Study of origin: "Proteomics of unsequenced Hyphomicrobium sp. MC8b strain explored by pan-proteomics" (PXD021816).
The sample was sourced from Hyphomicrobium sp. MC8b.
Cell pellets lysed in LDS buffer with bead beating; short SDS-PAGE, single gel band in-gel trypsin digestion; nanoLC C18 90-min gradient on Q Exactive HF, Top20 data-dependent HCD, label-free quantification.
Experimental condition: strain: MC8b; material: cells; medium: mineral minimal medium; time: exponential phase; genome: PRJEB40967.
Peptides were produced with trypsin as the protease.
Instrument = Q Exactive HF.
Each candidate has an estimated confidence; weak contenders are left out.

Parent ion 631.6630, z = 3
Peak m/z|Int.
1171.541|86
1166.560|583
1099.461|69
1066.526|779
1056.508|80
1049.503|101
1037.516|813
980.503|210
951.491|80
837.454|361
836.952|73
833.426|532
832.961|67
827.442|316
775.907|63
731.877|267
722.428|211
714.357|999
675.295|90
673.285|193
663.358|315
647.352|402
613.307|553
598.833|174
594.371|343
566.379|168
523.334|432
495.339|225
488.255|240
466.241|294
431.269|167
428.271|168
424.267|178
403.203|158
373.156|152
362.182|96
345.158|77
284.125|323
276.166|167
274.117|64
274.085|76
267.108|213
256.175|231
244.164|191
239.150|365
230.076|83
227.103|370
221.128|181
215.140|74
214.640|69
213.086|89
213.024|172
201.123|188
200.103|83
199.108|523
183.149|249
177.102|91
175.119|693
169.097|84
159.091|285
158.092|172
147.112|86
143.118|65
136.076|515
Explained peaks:
- 714.357: y6
- 1066.526: b11
- 175.119: y1
- 613.307: y5
- 523.334: b5
- 239.150: b2-NH3
- 837.454: b8
- 594.371: b6
- 827.442: y7
- 466.241: y4
- 256.175: b2
- 495.339: a5
- 722.428: b7
- 424.267: b4
- 158.092: y1-NH3
- 566.379: a6
- 1049.503: b11-NH3
- 362.182: y3-NH3
- 1171.541: y11
- 169.097: int. PA
- 200.103: int. AQ
- 230.076: int. DGG
- 1056.508: y10
- 951.491: b10
- 215.140: int. IT
Candidate: VRPAVAQDGGDITFSGFR
Confidence in the match: highly likely, 90%
Intensity explained: 45%
Neutral mass: 1891.967 Da
Residues the ladder does not order: V1-R2, P3-A4, S15-F17